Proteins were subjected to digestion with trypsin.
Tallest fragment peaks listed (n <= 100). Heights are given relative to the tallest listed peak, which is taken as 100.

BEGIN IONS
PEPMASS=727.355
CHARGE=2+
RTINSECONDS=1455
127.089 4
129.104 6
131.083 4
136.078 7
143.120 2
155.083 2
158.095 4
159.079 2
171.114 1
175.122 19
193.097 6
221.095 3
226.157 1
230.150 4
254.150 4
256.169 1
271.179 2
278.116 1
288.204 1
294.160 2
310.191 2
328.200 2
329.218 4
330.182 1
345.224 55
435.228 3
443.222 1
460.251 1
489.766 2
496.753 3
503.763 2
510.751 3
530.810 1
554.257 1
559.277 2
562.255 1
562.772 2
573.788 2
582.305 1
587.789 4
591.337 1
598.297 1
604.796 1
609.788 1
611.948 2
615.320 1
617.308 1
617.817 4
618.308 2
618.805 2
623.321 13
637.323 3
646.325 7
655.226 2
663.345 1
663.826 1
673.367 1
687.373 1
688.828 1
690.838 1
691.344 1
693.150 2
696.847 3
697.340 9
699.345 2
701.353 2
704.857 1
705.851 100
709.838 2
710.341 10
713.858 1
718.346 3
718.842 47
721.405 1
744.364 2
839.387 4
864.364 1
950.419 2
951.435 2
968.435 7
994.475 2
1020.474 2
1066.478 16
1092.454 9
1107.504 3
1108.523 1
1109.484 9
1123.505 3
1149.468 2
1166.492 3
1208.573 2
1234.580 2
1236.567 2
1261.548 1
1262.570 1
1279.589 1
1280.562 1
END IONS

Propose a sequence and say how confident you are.
SAK(carb)REESYDGIR [85%]

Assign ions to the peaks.
- 175.122: y1
- 288.204: y2
- 345.224: y3
- 460.251: y4
- 623.321: y5
- 710.341: y6
- 839.387: y7
- 968.435: y8
- 562.772: y9^2+
- 159.079: b2
- 330.182: b3
- 615.320: b5
- 744.364: b6
- 994.475: b8
- 1109.484: b9
- 1166.492: b10
- 1279.589: b11
- 158.095: y1-NH3
- 271.179: y2-NH3
- 328.200: y3-NH3
- 443.222: y4-NH3
- 950.419: y8-H2O
- 1107.504: y9-NH3
- 554.257: y9-NH3^2+
- 598.297: b5-NH3
- 1092.454: b9-NH3
- 1149.468: b10-NH3
- 1262.570: b11-NH3
- 131.083: a2
- 718.346: prec-H2O^2+
- 718.842: prec-NH3^2+
- 171.114: internal GI
- 136.078: imm. Y

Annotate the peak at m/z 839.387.
m/z 839.387, ion y7, the last 7 residues (ESYDGIR), charge 1+.

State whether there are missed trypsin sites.
1 found, after R4.